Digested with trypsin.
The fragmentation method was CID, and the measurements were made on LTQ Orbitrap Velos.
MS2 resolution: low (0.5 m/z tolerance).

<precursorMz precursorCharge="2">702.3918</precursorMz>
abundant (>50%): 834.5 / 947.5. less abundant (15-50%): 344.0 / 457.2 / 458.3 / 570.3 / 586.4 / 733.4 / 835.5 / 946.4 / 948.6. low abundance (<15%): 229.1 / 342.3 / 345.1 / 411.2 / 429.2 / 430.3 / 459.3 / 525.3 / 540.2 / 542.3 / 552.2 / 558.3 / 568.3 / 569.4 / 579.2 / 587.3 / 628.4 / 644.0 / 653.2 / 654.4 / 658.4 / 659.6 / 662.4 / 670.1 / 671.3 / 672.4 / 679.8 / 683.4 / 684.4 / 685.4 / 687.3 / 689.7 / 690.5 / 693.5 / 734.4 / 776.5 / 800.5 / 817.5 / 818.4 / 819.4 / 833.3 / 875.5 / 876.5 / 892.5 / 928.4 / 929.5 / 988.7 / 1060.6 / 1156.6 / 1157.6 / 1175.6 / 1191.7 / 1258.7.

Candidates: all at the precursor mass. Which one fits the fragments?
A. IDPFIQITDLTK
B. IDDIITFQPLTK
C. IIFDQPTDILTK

(B)
Matched b and y ions stand at 8 for A, 15 for B and 3 for C.

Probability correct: 99%
Peak annotations: 458.3 y4 | 586.4 y5 | 733.4 y6 | 834.5 y7 | 947.5 y8 | 1060.6 y9 | 1175.6 y10 | 229.1 b2 | 344.0 b3 | 457.2 b4 | 570.3 b5 | 671.3 b6 | 818.4 b7 | 946.4 b8 | 1156.6 b10 | 568.3 y5-H2O | 569.4 y5-NH3 | 817.5 y7-NH3 | 552.2 b5-H2O | 653.2 b6-H2O | 800.5 b7-H2O | 928.4 b8-H2O | 429.2 a4 | 542.3 a5 | 693.5 precursor-H2O(2+) | 459.3 y4 M+1 | 587.3 y5 M+1 | 654.4 b6-H2O M+1 | 672.4 b6 M+1 | 734.4 y6 M+1 | 819.4 b7 M+1 | 835.5 y7 M+1 | 948.6 y8 M+1